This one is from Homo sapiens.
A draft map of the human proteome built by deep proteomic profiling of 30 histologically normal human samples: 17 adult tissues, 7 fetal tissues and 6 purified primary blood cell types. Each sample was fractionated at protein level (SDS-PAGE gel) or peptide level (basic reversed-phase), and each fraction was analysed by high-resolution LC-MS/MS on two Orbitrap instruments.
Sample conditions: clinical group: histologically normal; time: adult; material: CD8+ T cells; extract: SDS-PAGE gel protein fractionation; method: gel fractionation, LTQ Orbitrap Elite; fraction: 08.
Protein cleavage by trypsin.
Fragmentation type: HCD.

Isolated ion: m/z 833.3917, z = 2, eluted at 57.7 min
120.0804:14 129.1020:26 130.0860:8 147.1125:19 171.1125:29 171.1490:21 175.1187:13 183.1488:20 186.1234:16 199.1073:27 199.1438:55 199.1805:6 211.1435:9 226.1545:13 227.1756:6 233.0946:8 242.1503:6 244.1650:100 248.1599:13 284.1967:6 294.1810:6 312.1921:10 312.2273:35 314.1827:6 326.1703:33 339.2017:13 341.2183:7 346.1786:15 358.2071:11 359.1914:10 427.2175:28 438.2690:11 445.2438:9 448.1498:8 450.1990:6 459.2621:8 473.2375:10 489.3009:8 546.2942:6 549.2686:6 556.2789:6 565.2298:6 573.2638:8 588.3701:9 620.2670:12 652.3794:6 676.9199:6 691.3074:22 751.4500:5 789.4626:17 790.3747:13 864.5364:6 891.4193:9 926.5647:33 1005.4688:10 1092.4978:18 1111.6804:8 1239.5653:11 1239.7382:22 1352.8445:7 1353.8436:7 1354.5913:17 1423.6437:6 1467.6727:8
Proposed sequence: TPLDFSNTVAC[+57.0215]TDPK
Posterior probability: 0.99
Precursor mass error: -1.6 ppm
Intensity explained: 54%
Bond coverage: 12 of 14
Source protein: NLR family CARD domain-containing protein 3 (NLRC3, Q7RTR2)
Protein's organism: Homo sapiens
Observed mass: 1664.769 Da
Stretches of unproven order: T1-P2, C11-T12
Labelled peaks: {"244.1650": "y2", "326.1703": "internal-PLD", "171.1125": "a2", "427.2175": "b4", "199.1073": "b2", "129.1020": "y1-H2O", "691.3074": "y6", "183.1488": "internal-PL-CO", "147.1125": "y1", "1092.4978": "y10", "1354.5913": "y12", "120.0804": "F immonium", "790.3747": "y7", "226.1545": "y2-H2O", "620.2670": "y5", "1239.5653": "y11", "473.2375": "internal-PLDF", "312.1921": "b3", "359.1914": "y3", "1005.4688": "y9", "891.4193": "y8", "211.1435": "internal-PL", "1467.6727": "y13", "448.1498": "internal-AC[+57.0215]TD", "130.0860": "y1-NH3", "284.1967": "a3", "556.2789": "b5-H2O", "294.1810": "b3-H2O", "450.1990": "internal-FSNT"}